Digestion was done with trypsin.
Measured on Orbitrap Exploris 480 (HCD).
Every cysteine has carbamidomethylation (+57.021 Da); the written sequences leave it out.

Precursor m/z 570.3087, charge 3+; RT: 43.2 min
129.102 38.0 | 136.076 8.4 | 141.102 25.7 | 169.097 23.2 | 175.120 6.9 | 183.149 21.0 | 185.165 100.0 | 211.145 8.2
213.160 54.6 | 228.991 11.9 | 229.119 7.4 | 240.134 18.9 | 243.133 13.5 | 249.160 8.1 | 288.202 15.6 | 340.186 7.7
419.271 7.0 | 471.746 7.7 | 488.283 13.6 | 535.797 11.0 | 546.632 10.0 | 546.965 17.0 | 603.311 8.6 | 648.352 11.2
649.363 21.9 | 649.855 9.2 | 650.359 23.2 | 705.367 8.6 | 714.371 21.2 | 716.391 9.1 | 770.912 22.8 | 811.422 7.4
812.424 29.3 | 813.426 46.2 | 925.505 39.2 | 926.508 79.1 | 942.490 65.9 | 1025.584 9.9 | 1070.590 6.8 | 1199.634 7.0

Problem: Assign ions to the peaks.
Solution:
y1 +R: 175.120
y2 +I: 288.202
y4 +AE: 488.283
y5 +D: 603.311
y6 +L: 716.391
y8 +PE: 942.490
y8++: 471.746
y9 +K: 1070.590
y9++: 535.797
y10 +E: 1199.634
y11++ +V: 649.855
y12++ +E: 714.371
y13++ +L: 770.912
y14+++ +P: 546.632
b2 +AP: 169.097
y12-H2O++: 705.367
a2: 141.102
internal PLE: 340.186
y14+++ 13C: 546.965

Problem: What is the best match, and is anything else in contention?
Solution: {"APLEVEKPELDAEIR": "99%"}